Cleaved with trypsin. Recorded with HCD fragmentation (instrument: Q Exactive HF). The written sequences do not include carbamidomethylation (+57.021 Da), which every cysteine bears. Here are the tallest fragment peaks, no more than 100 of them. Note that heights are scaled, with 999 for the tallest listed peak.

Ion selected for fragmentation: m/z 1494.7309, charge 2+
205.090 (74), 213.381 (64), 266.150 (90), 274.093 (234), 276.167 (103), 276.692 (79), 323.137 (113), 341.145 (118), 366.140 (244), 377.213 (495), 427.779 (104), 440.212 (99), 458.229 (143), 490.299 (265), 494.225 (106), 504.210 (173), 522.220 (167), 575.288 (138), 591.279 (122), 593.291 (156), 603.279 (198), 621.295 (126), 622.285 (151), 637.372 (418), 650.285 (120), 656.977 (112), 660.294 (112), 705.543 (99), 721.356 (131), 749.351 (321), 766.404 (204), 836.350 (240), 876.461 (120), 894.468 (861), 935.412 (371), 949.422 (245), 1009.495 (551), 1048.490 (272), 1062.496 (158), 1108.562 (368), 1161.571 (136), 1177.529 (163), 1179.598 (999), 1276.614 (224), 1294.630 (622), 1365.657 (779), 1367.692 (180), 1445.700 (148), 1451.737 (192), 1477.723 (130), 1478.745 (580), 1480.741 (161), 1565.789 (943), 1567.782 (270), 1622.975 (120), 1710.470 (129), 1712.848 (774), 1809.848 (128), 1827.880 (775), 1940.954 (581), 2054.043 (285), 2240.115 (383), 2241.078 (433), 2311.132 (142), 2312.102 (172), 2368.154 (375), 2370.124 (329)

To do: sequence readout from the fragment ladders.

The precursor ion at m/z 1494.7309 carries charge 2+, so its neutral mass is 2987.447 Da.

y series (read from the C-terminus; start 19.018, water plus a proton):
y2 276.167: +257.149 = maybe E + K, or R + T; order not shown
y3 377.213: +101.046 = T
y4 490.299: +113.086 = L/I
y5 637.372: +147.073 = F
y6 766.404: +129.032 = E
y7 894.468: +128.064 = Q
y8 1009.495: +115.027 = perhaps D
y9 1108.562: +99.067 = V
y10 1179.598: +71.036 = A
y11 1294.630: +115.032 = D
y12 1365.657: +71.027 = A
y13 1478.745: +113.088 = L/I
y14 1565.789: +87.044 = S
y15 1712.848: +147.059 = F
y16 1827.880: +115.032 = D
y17 1940.954: +113.074 = L/I
y18 2054.043: +113.089 = L/I
y? 2240.115: +186.072 = maybe W, or A + D, or E + G; order not shown
Step from the last y ion to MH+: 748.34 = an unread stretch

Take a proton (1.007) as the start and read the b series from the N-terminus:
b? 458.229: +457.222 = an unread stretch
b? 621.295: +163.066 = Y
b? 749.351: +128.056 = maybe Q, or A + G; order not shown
b? 935.412: +186.061 = maybe W, or A + D, or E + G; order not shown
b? 1048.490: +113.078 = L/I
b? 1161.571: +113.081 = L/I
b? 1276.614: +115.043 = D
b? 1809.848: +533.234 = an unread stretch

These steps get as far as <gap 457.222>Y<gap 128.056><gap 186.061>LLDFSLADAV<gap 115.027>QEFLT<gap 257.149>, leaving the gaps open. L stands for leucine or isoleucine, which have the same mass.

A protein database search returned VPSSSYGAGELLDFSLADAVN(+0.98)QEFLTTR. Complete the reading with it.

457.222 Da is VPSSS, whose residues add up to 457.217.
128.056 Da is GA, whose residues add up to 128.059.
186.061 Da is GE, whose residues add up to 186.064.
115.027 Da is N(+0.98), whose residues add up to 115.027.
257.149 Da is TR, whose residues add up to 257.149.
The whole peptide comes to 2987.440 Da, against 2987.447 measured.

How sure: 98%
Assigned peaks:
266.150 b3-H2O
276.167 y2
377.213 y3
440.212 b5-H2O
458.229 b5
490.299 y4
522.220 PSSSY internal
593.291 a6
603.279 b6-H2O
621.295 b6
637.372 y5
660.294 b7-H2O
721.356 a8
749.351 b8
766.404 y6
876.461 y7-H2O
894.468 y7
935.412 b10
1009.495 y8
1048.490 b11
1108.562 y9
1161.571 b12
1179.598 y10
1276.614 b13
1294.630 y11
1365.657 y12
1478.745 y13
1565.789 y14
1712.848 y15
1809.848 b18
1827.880 y16
1940.954 y17
2054.043 y18
2240.115 y20
2311.132 y21
2368.154 y22